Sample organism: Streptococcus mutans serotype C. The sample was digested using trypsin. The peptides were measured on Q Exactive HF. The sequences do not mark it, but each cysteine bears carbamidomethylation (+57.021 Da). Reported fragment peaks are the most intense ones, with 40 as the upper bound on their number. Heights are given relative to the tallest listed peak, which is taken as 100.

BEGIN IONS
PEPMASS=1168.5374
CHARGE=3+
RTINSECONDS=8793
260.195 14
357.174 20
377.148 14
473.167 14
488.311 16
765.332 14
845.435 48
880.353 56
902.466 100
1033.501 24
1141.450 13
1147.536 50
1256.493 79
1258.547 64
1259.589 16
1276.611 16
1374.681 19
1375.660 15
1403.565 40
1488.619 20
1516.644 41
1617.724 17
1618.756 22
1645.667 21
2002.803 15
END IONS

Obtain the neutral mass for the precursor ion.
Multiplying (m/z − 1.00728) by 3 gives a neutral mass of 3502.590 Da.

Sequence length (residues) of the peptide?
Residues: 29.

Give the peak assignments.
260.195,y2
357.174,internal-QLD
473.167,internal-PMED
488.311,y4
765.332,b6
845.435,y7
880.353,b7
902.466,y8
1033.501,y9
1141.450,b9
1147.536,y10
1256.493,b10
1374.681,y12
1403.565,b11
1516.644,b12
1617.724,y14
1645.667,b13

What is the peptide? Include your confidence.
1) MRENSFDFNDFIEQLDQVQNMGPMEDILK - 99%

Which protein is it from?
Signal recognition particle protein (ffh, A0AAX1K436), residues 324 to 352.